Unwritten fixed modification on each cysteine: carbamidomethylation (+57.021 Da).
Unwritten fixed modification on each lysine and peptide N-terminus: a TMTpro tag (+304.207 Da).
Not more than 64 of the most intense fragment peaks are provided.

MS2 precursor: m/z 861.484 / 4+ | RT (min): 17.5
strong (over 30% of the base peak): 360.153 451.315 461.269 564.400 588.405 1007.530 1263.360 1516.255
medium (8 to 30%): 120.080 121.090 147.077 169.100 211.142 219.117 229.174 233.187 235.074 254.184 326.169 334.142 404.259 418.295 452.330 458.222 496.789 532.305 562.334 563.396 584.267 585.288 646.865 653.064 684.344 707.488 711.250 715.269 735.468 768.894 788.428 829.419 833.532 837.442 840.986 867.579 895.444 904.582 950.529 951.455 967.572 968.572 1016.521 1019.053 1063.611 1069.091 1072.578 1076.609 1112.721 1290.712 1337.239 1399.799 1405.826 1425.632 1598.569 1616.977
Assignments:
b3 588.405
y1 451.315
y2 564.400
int. DFP 360.153
int. VEP 326.169
int. SM[+15.9949]V 334.142
b4 735.468
y16-H2O++ 1019.053
y17++ 1076.609
b8 1063.611
immonium F 120.080
y11-CH4SO 1405.826
b1 418.295
y6 968.572
y5-CH4SO 833.532
Hits:
- IVAFADAAVEPIDFPIAPVYAASM[+15.9949]VLK (0.90)
Calculated monoisotopic mass: 3441.9119 Da
Intensity explained: 32%
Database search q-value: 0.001
From protein: Acetyl-CoA acetyltransferase, mitochondrial (ACAT1, P24752)
Location: 312-338
Protein's organism: Homo sapiens
Observed mass: 3441.907 Da

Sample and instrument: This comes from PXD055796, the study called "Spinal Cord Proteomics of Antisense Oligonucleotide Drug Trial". Species of origin: Homo sapiens. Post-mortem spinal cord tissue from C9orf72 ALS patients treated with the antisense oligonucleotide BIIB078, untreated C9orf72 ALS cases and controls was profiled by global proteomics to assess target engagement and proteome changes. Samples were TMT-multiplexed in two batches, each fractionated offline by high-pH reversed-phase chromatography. Enzymatic digestion was performed using trypsin. MS instrument: Orbitrap Astral | fragmentation: HCD.